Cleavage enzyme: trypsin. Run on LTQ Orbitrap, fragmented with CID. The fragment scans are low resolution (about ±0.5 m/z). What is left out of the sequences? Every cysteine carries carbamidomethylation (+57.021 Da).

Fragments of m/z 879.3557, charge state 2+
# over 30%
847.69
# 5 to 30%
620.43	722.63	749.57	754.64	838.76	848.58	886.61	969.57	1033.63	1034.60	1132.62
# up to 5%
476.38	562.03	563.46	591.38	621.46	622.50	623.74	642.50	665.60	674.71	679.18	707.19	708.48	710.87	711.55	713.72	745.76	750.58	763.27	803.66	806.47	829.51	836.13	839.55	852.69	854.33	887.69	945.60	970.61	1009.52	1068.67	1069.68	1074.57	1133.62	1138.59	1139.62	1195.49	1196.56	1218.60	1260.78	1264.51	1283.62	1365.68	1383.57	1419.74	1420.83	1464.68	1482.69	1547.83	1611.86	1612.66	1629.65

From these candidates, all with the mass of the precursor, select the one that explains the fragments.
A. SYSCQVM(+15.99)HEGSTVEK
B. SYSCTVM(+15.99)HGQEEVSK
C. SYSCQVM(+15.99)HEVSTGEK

Best fit: A
Matching b and y ions: 19 for A, 10 for B and 16 for C.

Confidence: secure, 99%
Labelled peaks:
476.38 → y4
563.46 → y5
620.43 → y6
621.46 → y6 13C
749.57 → y7
750.58 → y7 13C
754.64 → y13++
886.61 → y8
887.69 → y8 13C
1009.52 → b8
1033.63 → y9
1034.60 → y9 13C
1132.62 → y10
1133.62 → y10 13C
1138.59 → b9
1139.62 → b9 13C
1365.68 → b12-H2O
1420.83 → y12
1464.68 → b13-H2O
1482.69 → b13
1611.86 → b14